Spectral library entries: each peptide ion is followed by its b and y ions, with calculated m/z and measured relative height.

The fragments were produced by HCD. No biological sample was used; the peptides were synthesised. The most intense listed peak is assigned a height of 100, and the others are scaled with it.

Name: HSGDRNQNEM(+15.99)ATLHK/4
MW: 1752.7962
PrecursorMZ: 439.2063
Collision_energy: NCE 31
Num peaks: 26
147.1128 18 y1
225.0982 16 b2
249.6554 5 y4²⁺
277.1275 2 b5²⁺
282.1197 1 b3
284.1717 35 y2
285.1739 8 y5²⁺
303.8022 1 b8³⁺
334.1490 10 b6²⁺
346.8164 6 b9³⁺
358.6916 2 y6²⁺
395.8282 4 b10³⁺
397.1466 4 b4
397.2558 15 y3
398.1783 37 b7²⁺
455.1997 100 b8²⁺
498.3035 30 y4
519.7210 80 b9²⁺
536.5708 2 b14³⁺
553.2477 2 b5
569.3406 38 y5
593.2387 15 b10²⁺
601.2852 2 y10²⁺
628.7573 2 b11²⁺
679.2811 4 b12²⁺
716.3760 6 y6

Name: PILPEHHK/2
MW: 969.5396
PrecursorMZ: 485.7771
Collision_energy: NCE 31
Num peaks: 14
147.1128 20 y1
211.1441 98 b2
284.1717 18 y2
324.1666 5 y5²⁺
324.2282 27 b3
380.7086 7 y6²⁺
412.7243 5 b7²⁺
421.2306 13 y3
437.2507 4 y7²⁺
550.2732 7 y4
647.3260 100 y5
687.3824 7 b6
760.4100 66 y6
873.4941 18 y7

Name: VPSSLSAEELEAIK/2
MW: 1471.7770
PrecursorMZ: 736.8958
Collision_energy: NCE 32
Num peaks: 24
147.1128 20 y1
197.1284 24 b2
260.1969 11 y2
284.1605 11 b3
331.2340 18 y3
371.1925 10 b4
460.2766 15 y4
484.2766 6 b5
571.3086 3 b6
573.3607 13 y5
687.3616 87 y13²⁺
702.4033 14 y6
771.3883 4 b8
831.4458 23 y7
900.4309 11 b9
902.4829 38 y8
989.5150 100 y9
1013.5150 5 b10
1102.5990 25 y10
1142.5576 4 b11
1189.6311 47 y11
1213.5947 4 b12
1276.6631 70 y12
1373.7158 14 y13

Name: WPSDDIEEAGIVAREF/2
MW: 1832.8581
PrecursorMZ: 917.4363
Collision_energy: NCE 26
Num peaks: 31
166.0863 3 y1
284.1393 14 b2
295.1288 2 y2
371.1714 10 b3
451.2299 15 y3
486.1983 8 b4
522.2671 34 y4
601.2253 14 b5
621.3355 45 y5
714.3093 10 b6
734.4196 9 y6
770.3755 11 b14²⁺
775.8703 2 y14²⁺
791.4410 46 y7
824.3967 100 y15²⁺
834.8969 19 b15²⁺
843.3519 9 b7
862.4781 39 y8
972.3945 6 b8
991.5208 34 y9
1043.4316 5 b9
1100.4531 2 b10
1120.5634 48 y10
1213.5371 8 b11
1233.6473 16 y11
1312.6056 3 b12
1348.6743 8 y12
1383.6427 2 b13
1463.7013 10 y13
1550.7333 18 y14
1647.7860 9 y15

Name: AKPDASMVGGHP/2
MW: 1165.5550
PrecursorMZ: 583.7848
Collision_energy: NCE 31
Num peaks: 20
116.0706 13 y1
200.1394 36 b2
253.1295 4 y2
310.1510 2 y3
351.1680 5 b7²⁺
367.1725 15 y4
412.2191 2 b4
435.6924 5 y9²⁺
466.2408 14 y5
484.2187 75 y10²⁺
526.2531 7 b11²⁺
548.2662 8 y11²⁺
597.2814 7 y6
684.3134 11 y7
755.3505 24 y8
800.3971 1 b8
870.3774 28 y9
914.4400 4 b10
967.4302 100 y10
1051.4989 4 b11

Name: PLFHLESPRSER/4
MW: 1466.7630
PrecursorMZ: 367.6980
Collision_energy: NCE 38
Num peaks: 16
175.1190 39 y1
211.1441 14 b2
304.1616 3 y2
322.6774 14 y5²⁺
358.2125 2 b3
366.1934 41 y6²⁺
370.8599 41 y9³⁺
391.1936 19 y3
430.7147 40 y7²⁺
487.2567 100 y8²⁺
495.2714 4 b4
555.7861 20 y9²⁺
629.3204 5 y10²⁺
731.3795 3 y6
860.4221 3 y7
973.5061 3 y8

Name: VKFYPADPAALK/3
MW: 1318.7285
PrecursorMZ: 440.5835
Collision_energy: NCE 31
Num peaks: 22
147.1128 16 y1
228.1707 9 b2
250.1656 46 y5²⁺
260.1969 17 y2
269.6548 1 b4²⁺
307.6790 2 y6²⁺
318.1812 5 b5²⁺
331.2340 21 y3
353.6998 1 b6²⁺
375.2391 7 b3
391.7240 8 y8²⁺
402.2711 28 y4
495.2582 1 b9²⁺
499.3239 100 y5
538.3024 24 b4
610.8373 1 y11²⁺
614.3508 20 y6
685.3879 10 y7
706.3923 3 b6
782.4407 6 y8
821.4192 4 b7
945.5040 1 y9

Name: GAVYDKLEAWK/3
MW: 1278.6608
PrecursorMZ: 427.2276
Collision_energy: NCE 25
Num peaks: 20
129.0659 11 b2
147.1128 5 y1
228.1343 5 b3
323.6816 1 y5²⁺
333.1921 2 y2
387.7291 6 y6²⁺
391.1976 1 b4
404.2292 4 y3
445.2425 19 y7²⁺
506.2245 1 b5
526.7742 100 y8²⁺
533.2719 6 y4
576.3084 53 y9²⁺
611.8270 1 y10²⁺
634.3195 1 b6
646.3559 8 y5
747.4036 1 b7
774.4509 5 y6
889.4778 9 y7
1052.5411 2 y8

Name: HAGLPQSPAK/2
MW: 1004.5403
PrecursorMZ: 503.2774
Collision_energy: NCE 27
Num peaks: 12
147.1128 22 y1
209.1033 90 b2
266.1248 7 b3
315.2027 33 y3
379.2088 39 b4
402.2347 11 y4
604.3202 7 b6
627.3461 51 y6
691.3522 23 b7
797.4516 100 y8
859.4421 17 b9
868.4887 52 y9

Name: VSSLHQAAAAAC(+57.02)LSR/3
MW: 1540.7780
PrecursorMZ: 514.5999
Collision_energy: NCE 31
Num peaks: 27
175.1190 22 y1
187.1077 26 b2
262.1510 16 y2
268.1365 17 y4²⁺
303.6550 11 y5²⁺
326.6743 3 b6²⁺
339.1736 4 y6²⁺
362.1928 10 b7²⁺
374.6922 5 y7²⁺
375.2350 35 y3
397.7114 10 b8²⁺
433.2299 15 b9²⁺
468.7485 6 b10²⁺
535.2657 80 y4
578.2880 33 y11²⁺
606.3028 82 y5
677.3399 59 y6
678.3461 96 y13²⁺
721.8621 100 y14²⁺
723.3784 24 b7
748.3770 49 y7
794.4155 19 b8
819.4141 31 y8
865.4526 23 b9
890.4512 25 y9
936.4897 12 b10
1018.5098 21 y10

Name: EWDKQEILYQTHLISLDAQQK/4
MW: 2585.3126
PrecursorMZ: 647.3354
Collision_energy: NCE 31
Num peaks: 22
147.1128 18 y1
275.1714 16 y2
403.2299 3 y3
474.2671 32 y4
576.8222 14 y10²⁺
589.2940 37 y5
627.3461 21 y11²⁺
687.3097 9 b5
691.3754 17 y12²⁺
702.3781 12 y6
757.7375 5 y19³⁺
772.9070 100 y13²⁺
786.3781 3 b12²⁺
789.4101 64 y7
816.3522 28 b6
829.4490 76 y14²⁺
885.9911 11 y15²⁺
902.4942 44 y8
929.4363 14 b7
1015.5782 28 y9
1152.6372 15 y10
1253.6848 8 y11